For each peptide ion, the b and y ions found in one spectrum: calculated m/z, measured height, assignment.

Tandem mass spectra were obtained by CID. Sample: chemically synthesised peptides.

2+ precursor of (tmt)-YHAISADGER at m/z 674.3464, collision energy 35
x=274.13, intensity=1, assignment=y5^2
x=361.18, intensity=84, assignment=y3
x=374.19, intensity=3, assignment=y7^2
x=393.23, intensity=20, assignment=b1
x=401.23, intensity=2, assignment=b5^2
x=436.75, intensity=7, assignment=b6^2
x=476.21, intensity=3, assignment=y4
x=478.23, intensity=4, assignment=y9^2
x=494.26, intensity=6, assignment=b7^2
x=522.77, intensity=4, assignment=b8^2
x=530.29, intensity=24, assignment=b2
x=547.25, intensity=6, assignment=y5
x=587.29, intensity=13, assignment=b9^2
x=601.33, intensity=20, assignment=b3
x=634.28, intensity=20, assignment=y6
x=714.41, intensity=27, assignment=b4
x=747.36, intensity=13, assignment=y7
x=801.45, intensity=6, assignment=b5
x=818.40, intensity=26, assignment=y8
x=872.48, intensity=5, assignment=b6
x=955.46, intensity=29, assignment=y9
x=987.51, intensity=100, assignment=b7
x=1173.57, intensity=12, assignment=b9

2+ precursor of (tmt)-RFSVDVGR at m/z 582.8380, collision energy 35
x=175.12, intensity=5, assignment=y1
x=331.21, intensity=93, assignment=y3
x=386.27, intensity=4, assignment=b1
x=417.74, intensity=8, assignment=b5^2
x=446.24, intensity=2, assignment=y4
x=467.27, intensity=1, assignment=b6^2
x=495.78, intensity=4, assignment=b7^2
x=533.34, intensity=3, assignment=b2
x=545.30, intensity=2, assignment=y5
x=632.34, intensity=1, assignment=y6
x=719.44, intensity=2, assignment=b4
x=779.40, intensity=6, assignment=y7
x=834.47, intensity=100, assignment=b5
x=990.56, intensity=5, assignment=b7

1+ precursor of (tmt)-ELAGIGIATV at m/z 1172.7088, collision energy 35
x=359.21, intensity=7, assignment=b1
x=472.30, intensity=17, assignment=b2
x=543.33, intensity=29, assignment=b3
x=600.36, intensity=44, assignment=b4
x=630.38, intensity=1, assignment=y7
x=713.44, intensity=64, assignment=b5
x=770.46, intensity=67, assignment=b6
x=814.50, intensity=2, assignment=y9
x=883.55, intensity=100, assignment=b7
x=954.58, intensity=92, assignment=b8
x=1055.63, intensity=63, assignment=b9

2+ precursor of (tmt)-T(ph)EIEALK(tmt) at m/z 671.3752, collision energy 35
x=376.28, intensity=67, assignment=y1
x=411.18, intensity=45, assignment=b1
x=489.36, intensity=40, assignment=y2
x=540.23, intensity=26, assignment=b2
x=560.40, intensity=74, assignment=y3
x=653.31, intensity=67, assignment=b3
x=689.44, intensity=72, assignment=y4
x=782.35, intensity=46, assignment=b4
x=802.52, intensity=66, assignment=y5
x=853.39, intensity=27, assignment=b5
x=931.57, intensity=100, assignment=y6
x=966.47, intensity=33, assignment=b6

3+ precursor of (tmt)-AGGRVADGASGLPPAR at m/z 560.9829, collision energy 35
x=175.12, intensity=2, assignment=y1
x=286.18, intensity=3, assignment=b4^2
x=343.21, intensity=1, assignment=y3
x=371.23, intensity=2, assignment=b6^2
x=428.75, intensity=100, assignment=b7^2
x=440.26, intensity=10, assignment=y4
x=457.26, intensity=3, assignment=b8^2
x=492.77, intensity=2, assignment=b9^2
x=536.29, intensity=4, assignment=b10^2
x=553.35, intensity=1, assignment=y5
x=564.80, intensity=6, assignment=b11^2
x=610.37, intensity=4, assignment=y6
x=621.34, intensity=25, assignment=b12^2
x=669.87, intensity=2, assignment=b13^2
x=670.42, intensity=2, assignment=b5
x=690.87, intensity=2, assignment=y15^2
x=697.40, intensity=4, assignment=y7
x=718.40, intensity=3, assignment=b14^2
x=753.91, intensity=11, assignment=b15^2
x=768.44, intensity=1, assignment=y8
x=825.46, intensity=34, assignment=y9
x=940.48, intensity=1, assignment=y10
x=1241.68, intensity=2, assignment=b12

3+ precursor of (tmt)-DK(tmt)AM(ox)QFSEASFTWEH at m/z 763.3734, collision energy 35
x=285.12, intensity=2, assignment=y2
x=345.20, intensity=7, assignment=b1
x=471.20, intensity=4, assignment=y3
x=524.80, intensity=4, assignment=b5^2
x=572.25, intensity=4, assignment=y4
x=598.33, intensity=4, assignment=b6^2
x=641.85, intensity=7, assignment=b7^2
x=684.80, intensity=7, assignment=y11^2
x=702.46, intensity=2, assignment=b2
x=706.37, intensity=22, assignment=b8^2
x=719.31, intensity=4, assignment=y5
x=785.40, intensity=18, assignment=b10^2
x=806.35, intensity=4, assignment=y6
x=858.94, intensity=16, assignment=b11^2
x=877.38, intensity=16, assignment=y7
x=909.46, intensity=38, assignment=b12^2
x=972.46, intensity=7, assignment=y14^2
x=1002.50, intensity=13, assignment=b13^2
x=1067.02, intensity=100, assignment=b14^2
x=1093.46, intensity=2, assignment=y9

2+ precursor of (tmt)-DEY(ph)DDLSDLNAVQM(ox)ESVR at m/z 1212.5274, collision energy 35
x=345.20, intensity=10, assignment=b1
x=361.22, intensity=6, assignment=y3
x=474.24, intensity=10, assignment=b2
x=490.26, intensity=9, assignment=y4
x=637.30, intensity=7, assignment=y5
x=639.31, intensity=1, assignment=y11^2
x=717.27, intensity=9, assignment=b3
x=739.37, intensity=14, assignment=y13^2
x=765.36, intensity=18, assignment=y6
x=796.88, intensity=3, assignment=y14^2
x=832.30, intensity=69, assignment=b4
x=854.40, intensity=6, assignment=y15^2
x=864.42, intensity=17, assignment=y7
x=935.46, intensity=20, assignment=y8
x=947.32, intensity=100, assignment=b5
x=975.91, intensity=4, assignment=y16^2
x=1040.43, intensity=7, assignment=y17^2
x=1049.50, intensity=19, assignment=y9
x=1060.41, intensity=26, assignment=b6
x=1147.44, intensity=53, assignment=b7
x=1162.59, intensity=87, assignment=y10
x=1262.47, intensity=92, assignment=b8
x=1277.62, intensity=11, assignment=y11
x=1364.65, intensity=14, assignment=y12
x=1375.55, intensity=22, assignment=b9
x=1477.73, intensity=41, assignment=y13
x=1489.59, intensity=17, assignment=b10
x=1560.63, intensity=17, assignment=b11
x=1592.76, intensity=24, assignment=y14
x=1659.70, intensity=24, assignment=b12
x=1707.79, intensity=5, assignment=y15
x=1787.76, intensity=10, assignment=b13
x=1934.79, intensity=2, assignment=b14
x=1950.82, intensity=3, assignment=y16

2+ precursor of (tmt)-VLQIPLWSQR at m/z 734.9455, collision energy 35
x=303.18, intensity=1, assignment=y2
x=329.24, intensity=34, assignment=b1
x=390.21, intensity=4, assignment=y3
x=442.32, intensity=26, assignment=b2
x=570.38, intensity=84, assignment=b3
x=576.29, intensity=7, assignment=y4
x=683.47, intensity=71, assignment=b4
x=689.37, intensity=3, assignment=y5
x=780.52, intensity=3, assignment=b5
x=786.43, intensity=100, assignment=y6
x=893.60, intensity=25, assignment=b6
x=899.51, intensity=32, assignment=y7
x=1027.57, intensity=35, assignment=y8
x=1079.68, intensity=11, assignment=b7
x=1140.65, intensity=67, assignment=y9
x=1166.71, intensity=4, assignment=b8
x=1294.77, intensity=6, assignment=b9

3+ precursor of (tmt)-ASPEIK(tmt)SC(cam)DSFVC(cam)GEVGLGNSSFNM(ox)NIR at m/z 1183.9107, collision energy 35
x=542.84, intensity=6, assignment=b6^2
x=614.33, intensity=12, assignment=b4
x=723.89, intensity=100, assignment=b9^2
x=727.42, intensity=12, assignment=b5
x=767.40, intensity=12, assignment=b10^2
x=840.94, intensity=24, assignment=b11^2
x=890.47, intensity=47, assignment=b12^2
x=897.42, intensity=6, assignment=y7
x=970.49, intensity=41, assignment=b13^2
x=984.46, intensity=12, assignment=y8
x=999.00, intensity=12, assignment=b14^2
x=1063.52, intensity=100, assignment=b15^2
x=1084.68, intensity=12, assignment=b6
x=1098.50, intensity=18, assignment=y9
x=1110.00, intensity=6, assignment=y20^2
x=1113.05, intensity=94, assignment=b16^2
x=1141.56, intensity=71, assignment=b17^2
x=1155.52, intensity=41, assignment=y10
x=1198.11, intensity=29, assignment=b18^2
x=1226.62, intensity=12, assignment=b19^2
x=1233.53, intensity=6, assignment=y22^2
x=1268.61, intensity=6, assignment=y11
x=1283.64, intensity=24, assignment=b20^2
x=1325.63, intensity=41, assignment=y12
x=1327.15, intensity=29, assignment=b21^2
x=1370.67, intensity=12, assignment=b22^2
x=1412.16, intensity=6, assignment=y23^2
x=1424.70, intensity=18, assignment=y13
x=1444.20, intensity=12, assignment=b23^2
x=1446.77, intensity=6, assignment=b9
x=1468.70, intensity=12, assignment=y24^2
x=1501.23, intensity=12, assignment=b24^2
x=1581.75, intensity=18, assignment=y26^2
x=1610.76, intensity=18, assignment=y15
x=1625.26, intensity=12, assignment=y27^2
x=1680.87, intensity=6, assignment=b11
x=1688.31, intensity=24, assignment=b27^2
x=1770.79, intensity=12, assignment=y16
x=1779.94, intensity=6, assignment=b12

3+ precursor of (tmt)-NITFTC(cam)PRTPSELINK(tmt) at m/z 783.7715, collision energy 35
x=344.21, intensity=30, assignment=b1
x=376.28, intensity=20, assignment=y1
x=457.30, intensity=22, assignment=b2
x=490.32, intensity=29, assignment=y2
x=515.31, intensity=2, assignment=y7^2
x=558.34, intensity=17, assignment=b3
x=565.83, intensity=2, assignment=y8^2
x=603.40, intensity=22, assignment=y3
x=610.33, intensity=27, assignment=b8^2
x=643.89, intensity=5, assignment=y9^2
x=660.85, intensity=12, assignment=b9^2
x=692.41, intensity=18, assignment=y10^2
x=705.41, intensity=18, assignment=b4
x=709.38, intensity=2, assignment=b10^2
x=716.49, intensity=39, assignment=y4
x=752.89, intensity=14, assignment=b11^2
x=772.43, intensity=16, assignment=y11^2
x=806.46, intensity=16, assignment=b5
x=817.41, intensity=50, assignment=b12^2
x=822.95, intensity=13, assignment=y12^2
x=845.53, intensity=7, assignment=y5
x=873.96, intensity=24, assignment=b13^2
x=896.48, intensity=25, assignment=y13^2
x=930.50, intensity=24, assignment=b14^2
x=932.56, intensity=7, assignment=y6
x=947.01, intensity=100, assignment=y14^2
x=966.49, intensity=28, assignment=b6
x=987.52, intensity=37, assignment=b15^2
x=1003.55, intensity=55, assignment=y15^2
x=1029.61, intensity=45, assignment=y7
x=1063.54, intensity=4, assignment=b7
x=1130.66, intensity=16, assignment=y8
x=1286.76, intensity=1, assignment=y9
x=1320.69, intensity=2, assignment=b9
x=1383.82, intensity=2, assignment=y10
x=1633.82, intensity=2, assignment=b12
x=1859.99, intensity=1, assignment=b14